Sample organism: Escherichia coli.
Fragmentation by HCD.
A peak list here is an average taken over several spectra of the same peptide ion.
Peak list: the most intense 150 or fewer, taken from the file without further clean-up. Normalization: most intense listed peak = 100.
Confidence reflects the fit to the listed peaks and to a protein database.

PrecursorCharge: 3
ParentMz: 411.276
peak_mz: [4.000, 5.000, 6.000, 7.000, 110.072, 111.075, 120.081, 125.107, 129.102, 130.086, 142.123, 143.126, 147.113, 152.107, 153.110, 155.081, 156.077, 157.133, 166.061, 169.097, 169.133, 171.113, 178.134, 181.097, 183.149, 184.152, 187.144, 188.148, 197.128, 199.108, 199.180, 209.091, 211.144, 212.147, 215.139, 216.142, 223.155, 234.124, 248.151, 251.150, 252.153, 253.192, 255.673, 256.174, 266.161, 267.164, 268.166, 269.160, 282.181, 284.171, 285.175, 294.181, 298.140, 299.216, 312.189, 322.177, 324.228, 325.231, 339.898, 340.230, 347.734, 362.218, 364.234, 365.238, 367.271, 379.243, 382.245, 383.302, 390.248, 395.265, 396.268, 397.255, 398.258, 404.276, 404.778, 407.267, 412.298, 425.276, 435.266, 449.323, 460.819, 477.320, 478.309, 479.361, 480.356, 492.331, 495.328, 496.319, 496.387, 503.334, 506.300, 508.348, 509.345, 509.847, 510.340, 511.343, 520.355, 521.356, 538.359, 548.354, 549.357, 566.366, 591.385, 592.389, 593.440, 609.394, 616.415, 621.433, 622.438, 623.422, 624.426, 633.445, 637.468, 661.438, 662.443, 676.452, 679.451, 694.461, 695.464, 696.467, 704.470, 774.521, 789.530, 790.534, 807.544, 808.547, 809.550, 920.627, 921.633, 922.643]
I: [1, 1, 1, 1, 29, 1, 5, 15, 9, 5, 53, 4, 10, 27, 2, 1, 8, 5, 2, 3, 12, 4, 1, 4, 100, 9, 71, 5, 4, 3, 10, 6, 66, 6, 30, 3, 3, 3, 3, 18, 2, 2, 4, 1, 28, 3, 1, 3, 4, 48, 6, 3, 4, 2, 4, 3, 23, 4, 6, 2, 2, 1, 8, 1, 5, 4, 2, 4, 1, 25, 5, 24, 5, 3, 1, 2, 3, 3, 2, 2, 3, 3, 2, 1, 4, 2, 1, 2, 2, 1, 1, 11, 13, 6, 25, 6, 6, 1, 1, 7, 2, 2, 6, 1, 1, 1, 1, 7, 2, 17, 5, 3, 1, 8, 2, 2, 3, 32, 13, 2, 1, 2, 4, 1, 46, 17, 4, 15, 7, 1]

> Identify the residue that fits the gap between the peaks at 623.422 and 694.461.
The separation is 71.039, consistent with alanine (A) at residue mass 71.037.

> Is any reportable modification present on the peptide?
Modifications to report: none.

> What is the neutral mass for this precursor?
1230.806 Da, obtained as 3 × (m/z − 1.00728).

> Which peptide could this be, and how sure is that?
LTPLLAILLHK (confident)

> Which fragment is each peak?
110.072: imm(H), 111.075: imm(H) M+1, 129.102: y1-H2O, 130.086: y1-NH3, 147.113: y1, 171.113: int. TP-CO, 181.097: int. TP-H2O, 183.149: int. PL-CO, 184.152: int. PL-CO M+1, 187.144: a2, 188.148: a2 M+1, 197.128: b2-H2O, 199.108: int. TP, 211.144: int. PL, 212.147: int. PL M+1, 215.139: b2, 216.142: b2 M+1, 223.155: int. LH-CO, 251.150: int. LH, 252.153: int. LH M+1, 255.673: y4++, 256.174: y4++ M+1, 266.161: y2-H2O, 267.164: y2-H2O M+1, 268.166: y2-H2O M+2, 284.171: y2, 285.175: y2 M+1, 294.181: b3-H2O, 312.189: b3, 324.228: int. PLL, 325.231: int. PLL M+1, 339.898: y9+++, 340.230: y9+++ M+1, 347.734: y6++, 364.234: int. LLH, 365.238: int. LLH M+1, 379.243: y3-H2O, 395.265: int. PLLA, 396.268: int. PLLA M+1, 397.255: y3, 398.258: y3 M+1, 404.276: y7++, 404.778: y7++ M+1, 407.267: b4-H2O, 425.276: b4, 460.819: y8++, 477.320: int. ILLH, 492.331: y4-H2O, 508.348: int. PLLAI, 509.345: y9++, 509.847: y9++ M+1, 510.340: y4, 511.343: y4 M+1, 538.359: b5, 591.385: b6-H2O, 592.389: b6-H2O M+1, 609.394: b6, 616.415: precursor++, 621.433: int. PLLAIL, 622.438: int. PLLAIL M+1, 623.422: y5, 624.426: y5 M+1, 694.461: y6, 695.464: y6 M+1, 696.467: y6 M+2, 704.470: b7-H2O, 807.544: y7, 808.547: y7 M+1, 809.550: y7 M+2, 920.627: y8, 921.633: y8 M+1, 922.643: y8 M+2